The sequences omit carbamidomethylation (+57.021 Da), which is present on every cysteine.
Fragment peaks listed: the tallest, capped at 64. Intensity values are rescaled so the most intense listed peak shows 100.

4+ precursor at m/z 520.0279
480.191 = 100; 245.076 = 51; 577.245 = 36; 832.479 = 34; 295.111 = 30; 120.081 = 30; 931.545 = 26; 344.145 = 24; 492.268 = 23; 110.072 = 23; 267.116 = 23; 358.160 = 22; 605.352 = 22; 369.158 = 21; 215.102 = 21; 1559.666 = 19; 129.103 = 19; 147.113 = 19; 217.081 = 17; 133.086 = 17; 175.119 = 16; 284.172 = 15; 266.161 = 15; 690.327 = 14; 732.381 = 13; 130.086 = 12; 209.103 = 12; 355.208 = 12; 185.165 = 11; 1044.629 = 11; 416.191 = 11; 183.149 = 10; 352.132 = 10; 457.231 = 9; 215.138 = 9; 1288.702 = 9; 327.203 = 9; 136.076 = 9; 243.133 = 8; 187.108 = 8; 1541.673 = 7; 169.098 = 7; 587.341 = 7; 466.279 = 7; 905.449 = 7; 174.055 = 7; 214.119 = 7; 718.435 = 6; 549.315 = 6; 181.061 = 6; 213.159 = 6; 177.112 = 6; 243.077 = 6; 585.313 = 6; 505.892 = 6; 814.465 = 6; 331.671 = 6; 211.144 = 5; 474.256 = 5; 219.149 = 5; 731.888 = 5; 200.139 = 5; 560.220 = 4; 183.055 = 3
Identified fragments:
* 147.11 = y1
* 284.17 = y2
* 355.21 = y3
* 492.27 = y4
* 605.35 = y5
* 718.44 = y6
* 832.48 = y7
* 931.55 = y8
* 466.28 = y8++
* 1044.63 = y9
* 587.34 = y10++
* 1288.70 = y11
* 295.11 = b2
* 352.13 = b3
* 480.19 = b4
* 577.25 = b5
* 690.33 = b6
* 129.10 = y1-H2O
* 130.09 = y1-NH3
* 266.16 = y2-H2O
* 474.26 = y4-H2O
* 416.19 = b4-CH4SO
* 560.22 = b5-NH3
* 267.12 = a2
* 183.15 = int(PL-CO)
* 185.17 = int(LV-CO)
* 187.11 = int(VD-CO)
* 209.10 = int(HA)
* 211.14 = int(PL)
* 213.16 = int(LV)
* 214.12 = int(VN)
* 215.10 = int(VD)
* 215.14 = int(EL-CO)
* 217.08 = int(DE-CO)
* 243.13 = int(EL)
* 245.08 = int(DE)
* 327.20 = int(LVN)
* 344.15 = int(VDE)
* 358.16 = int(DEL)
* 457.23 = int(LVDE)
* 110.07 = immonium H
* 120.08 = immonium F
Plausible peptides:
#1 M(ox)FGQPLVDELVNILHAHK	0.99
Mods: oxidation on M1
Chemical formula: C94H149N25O26S
Calculated monoisotopic mass: 2076.0826 Da
Precursor mass error: -0.1 ppm
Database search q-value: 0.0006
Order not fixed by the main ion series: M1-F2

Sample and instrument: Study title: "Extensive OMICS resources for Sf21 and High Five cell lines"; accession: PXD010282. Species in the dataset: Spodoptera frugiperda and Trichoplusia ni. Experimental condition: strain: Sf21; material: cells; extract: tryptic peptides, high pH reversed-phase prefractionated; method: MaxQuant Andromeda peak list, HCD FTMS. The digestion used trypsin. Peaks come from MaxQuant's processed lists, in which most multiply charged fragments are given as 1+.